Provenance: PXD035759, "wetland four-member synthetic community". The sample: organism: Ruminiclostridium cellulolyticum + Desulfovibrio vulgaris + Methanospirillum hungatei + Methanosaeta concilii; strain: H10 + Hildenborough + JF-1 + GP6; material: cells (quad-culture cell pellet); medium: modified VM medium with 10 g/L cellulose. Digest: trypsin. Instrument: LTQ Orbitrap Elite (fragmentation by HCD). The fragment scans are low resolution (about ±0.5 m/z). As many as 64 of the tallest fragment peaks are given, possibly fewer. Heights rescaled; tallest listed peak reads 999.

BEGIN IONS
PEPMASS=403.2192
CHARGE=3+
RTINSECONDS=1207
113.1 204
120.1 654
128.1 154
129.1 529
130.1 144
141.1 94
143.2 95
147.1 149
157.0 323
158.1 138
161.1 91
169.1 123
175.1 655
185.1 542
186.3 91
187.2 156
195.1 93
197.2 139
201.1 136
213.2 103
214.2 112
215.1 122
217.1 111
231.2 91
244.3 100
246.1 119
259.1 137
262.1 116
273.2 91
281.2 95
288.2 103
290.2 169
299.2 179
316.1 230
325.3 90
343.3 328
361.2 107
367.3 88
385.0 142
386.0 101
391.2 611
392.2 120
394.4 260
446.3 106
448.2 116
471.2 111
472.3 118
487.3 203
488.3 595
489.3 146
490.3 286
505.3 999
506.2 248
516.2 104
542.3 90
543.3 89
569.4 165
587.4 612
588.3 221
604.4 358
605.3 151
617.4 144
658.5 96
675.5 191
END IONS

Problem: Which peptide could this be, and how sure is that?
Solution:
1. KTLFNVNTDR (firm)

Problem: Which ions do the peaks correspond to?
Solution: 120.1 -> imm(F), 175.1 -> y1, 213.2 -> b2-NH3, 290.2 -> y2, 325.3 -> b3-H2O, 343.3 -> b3, 391.2 -> y3, 392.2 -> y3 13C, 472.3 -> b4-H2O, 487.3 -> y4-H2O, 488.3 -> y4-NH3, 489.3 -> y4-NH3 13C, 490.3 -> b4, 505.3 -> y4, 506.2 -> y4 13C, 604.4 -> b5 or y5

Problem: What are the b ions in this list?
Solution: b3 and b4.

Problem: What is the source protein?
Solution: ThiJ/PfpI domain protein (Ccel_2090, B8I402, Ruminiclostridium cellulolyticum), residues 183 to 192.

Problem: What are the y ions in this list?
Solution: y1, y2, y3 and y4.

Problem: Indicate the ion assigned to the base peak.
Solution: mz=505.3; ion=y4; description=the last 4 residues (NTDR), charge 1+